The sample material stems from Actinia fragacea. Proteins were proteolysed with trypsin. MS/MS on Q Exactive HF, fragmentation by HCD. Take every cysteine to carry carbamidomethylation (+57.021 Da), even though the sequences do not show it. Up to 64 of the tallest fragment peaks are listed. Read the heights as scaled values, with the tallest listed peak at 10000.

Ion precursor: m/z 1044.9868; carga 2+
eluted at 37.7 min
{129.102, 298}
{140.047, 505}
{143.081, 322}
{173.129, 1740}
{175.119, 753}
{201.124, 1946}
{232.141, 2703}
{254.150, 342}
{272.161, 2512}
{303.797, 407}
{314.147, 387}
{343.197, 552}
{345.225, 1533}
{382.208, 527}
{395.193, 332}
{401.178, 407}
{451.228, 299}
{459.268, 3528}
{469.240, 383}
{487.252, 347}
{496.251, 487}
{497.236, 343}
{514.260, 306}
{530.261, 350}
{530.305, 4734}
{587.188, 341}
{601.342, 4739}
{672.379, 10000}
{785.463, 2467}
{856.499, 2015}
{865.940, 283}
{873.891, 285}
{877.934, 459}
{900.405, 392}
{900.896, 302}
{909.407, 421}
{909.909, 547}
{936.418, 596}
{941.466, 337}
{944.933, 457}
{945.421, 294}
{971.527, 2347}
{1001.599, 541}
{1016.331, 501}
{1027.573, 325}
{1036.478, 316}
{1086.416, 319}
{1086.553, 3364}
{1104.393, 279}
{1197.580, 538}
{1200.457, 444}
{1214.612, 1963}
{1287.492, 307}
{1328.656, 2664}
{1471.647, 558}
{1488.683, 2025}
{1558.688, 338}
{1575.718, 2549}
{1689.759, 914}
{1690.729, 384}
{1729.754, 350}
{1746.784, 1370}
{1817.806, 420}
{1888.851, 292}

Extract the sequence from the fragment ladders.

The precursor has m/z 1044.9868 and charge 2+, which gives a neutral mass of 2087.959 Da.

y series, C-terminal end first, starting from the mass of water plus a proton (19.018):
y1 175.119: +156.101 = R
y2 232.141: +57.022 = G
y3 345.225: +113.084 = L/I
y4 459.268: +114.043 = N
y5 530.305: +71.037 = A
y6 601.342: +71.037 = A
y7 672.379: +71.037 = A
y8 785.463: +113.084 = L/I
y9 856.499: +71.036 = A
y10 971.527: +115.028 = D
y11 1086.553: +115.026 = D
y12 1214.612: +128.059 = Q
y13 1328.656: +114.044 = N
y14 1488.683: +160.027 = C(+57.02)
y15 1575.718: +87.035 = S
y16 1689.759: +114.041 = N
y17 1746.784: +57.025 = G
y18 1817.806: +71.022 = A
y19 1888.851: +71.045 = A
Last y ion to whole peptide (MH+): 200.12 = maybe L/I + S, or T + V; order not shown

Starting from a proton (1.007), the b series reads from the N-terminus:
b2 201.124: +200.117 = maybe L/I + S, or T + V; order not shown
b3 272.161: +71.037 = A
b4 343.197: +71.036 = A
b6 514.260: +171.063 = maybe G + N; order not shown

Partial sequence: <gap 200.117>AAGNSCNQDDALAAANLGR. I and L are not distinguished.

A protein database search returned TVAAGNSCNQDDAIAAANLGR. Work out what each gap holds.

200.117: TV, 200.116 by calculation
Peptide mass: 2087.965 Da (calculated).

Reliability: probable
Annotated peaks: y1 = 175.119; y2 = 232.141; y3 = 345.225; y4 = 459.268; y5 = 530.305; y6 = 601.342; y7 = 672.379; y8 = 785.463; y9 = 856.499; y10 = 971.527; y11 = 1086.553; y12 = 1214.612; y13 = 1328.656; y14 = 1488.683; y15 = 1575.718; y16 = 1689.759; y17 = 1746.784; y17++ = 873.891; y18 = 1817.806; y18++ = 909.407; y19 = 1888.851; y19++ = 944.933; b2 = 201.124; b3 = 272.161; b4 = 343.197; b6 = 514.260; y12-NH3 = 1197.580; y14-NH3 = 1471.647; y15-NH3 = 1558.688; y17-NH3 = 1729.754; y18-H2O++ = 900.405; y18-NH3++ = 900.896; y19-NH3++ = 936.418; b3-H2O = 254.150; b5-H2O = 382.208; b6-H2O = 496.251; b6-NH3 = 497.236; b13-NH3 = 1287.492; a2 = 173.129; p-NH3++ = 1036.478; int AA = 143.081; int AAGN = 314.147; y18++ M+1 = 909.909